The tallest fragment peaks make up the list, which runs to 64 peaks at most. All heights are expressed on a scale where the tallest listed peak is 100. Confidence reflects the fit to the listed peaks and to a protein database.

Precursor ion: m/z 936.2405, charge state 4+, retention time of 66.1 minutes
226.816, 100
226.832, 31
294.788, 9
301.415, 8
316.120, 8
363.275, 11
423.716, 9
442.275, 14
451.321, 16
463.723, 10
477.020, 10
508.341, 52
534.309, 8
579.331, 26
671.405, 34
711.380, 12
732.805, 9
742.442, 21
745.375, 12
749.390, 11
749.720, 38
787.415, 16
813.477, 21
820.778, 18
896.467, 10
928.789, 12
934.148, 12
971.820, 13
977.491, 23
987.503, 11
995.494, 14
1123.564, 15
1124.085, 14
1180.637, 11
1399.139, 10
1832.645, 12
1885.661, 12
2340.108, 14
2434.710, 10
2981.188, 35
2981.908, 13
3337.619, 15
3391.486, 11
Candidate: [+304.2071]-HHPFTSPK[+304.2071]DEFAQDLVNNNEAAYGK[+304.2071]
Match confidence: 0.90
Mods: a TMTpro tag on the N-terminus, a TMTpro tag on K8 and a TMTpro tag on K25
Elemental formula: C149[13C]21H256N38[15N]6O50
Calculated monoisotopic mass: 3740.9369 Da
Precursor mass error: -1.1 ppm
Share of listed intensity explained: 27%
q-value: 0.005
Neutral mass: 3740.933 Da
Order taken from the database: P3-D14, L15-N19
Marked peaks: 442.275 is b1; 451.321 is y1; 508.341 is y2; 579.331 is b2; 671.405 is y3; 742.442 is y4; 749.390 is b14+++; 813.477 is y5; 934.148 is b19+++

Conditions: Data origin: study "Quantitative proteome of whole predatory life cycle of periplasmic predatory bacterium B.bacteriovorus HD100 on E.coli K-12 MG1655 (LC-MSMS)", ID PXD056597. Organism(s): Bdellovibrio bacteriovorus HD100. The sample: strain: HD100 and K-12 MG1655; material: cell pellet; genotype: wild type; medium: Ca/HEPES buffer. Enzymatic digestion was performed using trypsin. The instrument was Orbitrap Fusion Lumos.